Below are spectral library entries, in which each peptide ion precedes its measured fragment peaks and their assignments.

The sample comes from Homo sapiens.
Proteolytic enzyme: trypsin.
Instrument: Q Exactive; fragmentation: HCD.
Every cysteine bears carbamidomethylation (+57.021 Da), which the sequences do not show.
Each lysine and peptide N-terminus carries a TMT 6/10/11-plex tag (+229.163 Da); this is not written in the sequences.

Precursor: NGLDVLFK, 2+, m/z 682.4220
110.072(26)
120.081(24) Imm-F
133.043(11)
136.076(12)
159.092(10)
175.119(10)
175.156(6)
176.160(7)
188.160(8)
229.100(6)
230.078(7)
230.170(100) tag ion
246.128(5)
248.181(16)
255.145(13)
272.172(13)
301.208(8)
316.219(5) a_1
329.239(7)
344.214(13) b_1
361.210(5)
376.276(59) y_1
400.276(16)
401.236(12) b_2
433.298(6)
442.323(9)
475.273(6)
475.346(6)
486.323(9) a_3
489.361(6)
513.360(15)
514.312(8)
523.345(26) y_2
546.309(11)
555.407(5)
605.345(6)
612.429(7)
615.330(22)
624.429(7)
629.346(62) b_4
633.341(40)
636.430(17) y_3
642.451(6)
673.912(9) precursor-NH3 2+
696.346(24)
704.417(9)
714.391(6)
728.415(23) b_5
732.407(26)
735.498(21) y_4
763.364(6)
811.373(21)
831.478(14)
841.499(19) b_6
850.526(8) y_5
900.498(10)
924.458(11)
988.569(7) b_7
989.556(5)
1020.636(6) y_7
1134.673(5)
1189.683(5)
1205.711(8)
1206.711(26)
Posterior probability: 99%

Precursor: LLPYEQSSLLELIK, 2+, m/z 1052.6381
110.071(4)
136.076(3) Imm-Y
173.150(3)
175.156(4)
188.160(5)
229.168(3)
230.170(73) tag ion
233.128(5) PY-CO internal
243.134(2) LE internal
248.181(3)
261.123(5) PY internal
315.259(33) a_1
342.269(5)
343.254(100) b_1
375.273(2)
376.276(49) y_1
390.166(7) PYE internal
412.349(2)
428.343(17) a_2
455.336(4)
456.338(89) b_2
489.360(22) y_2
490.370(3)
518.224(9) PYEQ internal
553.391(2) b_3
602.444(24) y_3
605.256(3) PYEQS internal
674.274(3)
688.460(4) a_4
713.479(3) y_4-H2O
716.455(8) b_4
731.486(18) y_4
777.375(2)
787.363(5)
805.372(3)
814.526(2)
817.506(3)
844.573(15) y_5
845.481(11)
900.447(2)
918.456(4)
957.654(7) y_6
973.557(7) b_6
1044.134(3) precursor-NH3 2+
1044.684(8) y_7
1047.501(5)
1060.588(4) b_7
1129.608(4) b_8-H2O
1131.723(10) y_8
1147.620(7) b_8
1160.585(4)
1242.726(4)
1259.780(6) y_9
1260.721(8)
1373.788(5) b_10
1388.822(5) y_10
1502.830(8) b_11
1551.881(3) y_11
1615.917(5) b_12
1630.930(2) y_12-H2O
1648.938(24) y_12
1762.022(4) y_13
1946.177(3)
1947.148(5)
Posterior probability: 99%

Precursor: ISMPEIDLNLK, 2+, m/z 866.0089
101.071(4)
110.072(21)
120.081(15)
136.076(9)
138.055(3)
159.091(4)
173.150(3)
175.119(5)
176.160(6)
186.153(3)
188.160(7)
227.102(4)
229.167(3)
230.170(100) tag ion
248.181(17)
301.243(9)
315.260(14) a_1
329.239(18)
343.255(19) b_1
344.214(4)
376.276(44) y_1
400.275(4)
430.287(22) b_2
455.213(5) PEID internal
463.289(5)
473.330(5)
477.327(3)
489.360(20) y_2
491.282(14)
492.303(10)
533.333(8) a_3
543.315(5) b_3-H2O
548.361(3)
561.326(14) b_3
576.378(4)
593.351(7)
602.447(5)
603.404(7) y_3
604.364(9)
699.426(4)
716.495(14) y_4
730.500(3)
740.421(5)
770.464(11)
787.421(7) b_5
831.517(6) y_5
857.500(4) precursor-NH3 2+
861.549(3)
869.461(11)
944.606(3) y_6
1000.503(5)
1015.534(10) b_7
1017.538(4)
1128.567(10)
1170.698(14) y_8
1238.706(4)
1241.655(4)
1242.653(7) b_9
1355.736(4) b_10
1388.767(7) y_10
1401.765(3)
1402.773(4)
1572.879(9)
1573.881(12)
Posterior probability: 99%